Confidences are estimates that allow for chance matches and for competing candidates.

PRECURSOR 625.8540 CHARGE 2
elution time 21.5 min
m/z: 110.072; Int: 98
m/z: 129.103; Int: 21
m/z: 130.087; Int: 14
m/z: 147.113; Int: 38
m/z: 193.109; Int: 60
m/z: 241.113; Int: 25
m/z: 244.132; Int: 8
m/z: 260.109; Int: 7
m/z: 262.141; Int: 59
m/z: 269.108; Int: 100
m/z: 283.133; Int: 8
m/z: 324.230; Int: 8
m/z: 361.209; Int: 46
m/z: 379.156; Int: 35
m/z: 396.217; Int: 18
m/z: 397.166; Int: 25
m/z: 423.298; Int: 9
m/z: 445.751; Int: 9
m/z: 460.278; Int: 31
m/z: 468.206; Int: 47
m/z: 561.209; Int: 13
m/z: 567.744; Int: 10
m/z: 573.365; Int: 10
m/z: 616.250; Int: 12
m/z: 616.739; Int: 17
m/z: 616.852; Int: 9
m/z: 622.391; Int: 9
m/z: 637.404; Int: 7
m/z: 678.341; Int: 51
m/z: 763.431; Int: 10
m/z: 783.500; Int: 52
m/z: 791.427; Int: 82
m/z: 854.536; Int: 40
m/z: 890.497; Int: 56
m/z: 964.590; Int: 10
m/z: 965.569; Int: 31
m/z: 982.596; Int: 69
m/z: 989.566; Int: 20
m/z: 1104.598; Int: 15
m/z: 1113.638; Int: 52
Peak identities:
* 147.113 = y1+
* 262.141 = y2+
* 361.209 = y3+
* 460.278 = y4+
* 573.365 = y5+
* 783.500 = y7+
* 854.536 = y8+
* 982.596 = y9+
* 1113.638 = y10+
* 269.108 = b2+
* 397.166 = b3+
* 468.206 = b4+
* 283.133 = b5++
* 678.341 = b6+
* 791.427 = b7+
* 396.217 = b7++
* 890.497 = b8+
* 445.751 = b8++
* 989.566 = b9+
* 1104.598 = b10+
* 129.103 = y1-H2O+
* 130.087 = y1-NH3+
* 244.132 = y2-H2O+
* 964.590 = y9-H2O+
* 965.569 = y9-NH3+
* 379.156 = b3-H2O+
* 241.113 = a2+
* 763.431 = a7+
* 616.852 = precursor-H2O++
* 260.109 = int(MQ)
* 324.230 = int(PLI)
* 423.298 = int(PLIV)
* 110.072 = H immonium
Hits: {"HMQAPLIVVDK": 0.99}
PTMs: none
Formula: C56H95N15O15S
Calculated monoisotopic mass: 1249.6853 Da
Share of listed intensity explained: 90%
Backbone bonds with an ion: 10 of 10

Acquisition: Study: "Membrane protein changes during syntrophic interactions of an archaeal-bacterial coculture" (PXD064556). The study's record names Nitratidesulfovibrio vulgaris str. Hildenborough and Methanococcus maripaludis S2. The study examines how membrane proteins change when the methanogenic archaeon Methanococcus maripaludis grows in syntrophic coculture with the bacterium Desulfovibrio vulgaris. Monocultures of each partner and cocultures were grown anaerobically in CCMA medium to stationary phase, in 5 biological replicates each, and analysed by label-free proteomics. Experimental condition: material: whole cells; medium: CCMA medium, anaerobic, 37 °C; time: stationary phase. Cleaved with trypsin. Recorded with HCD fragmentation (instrument: Orbitrap Exploris 480).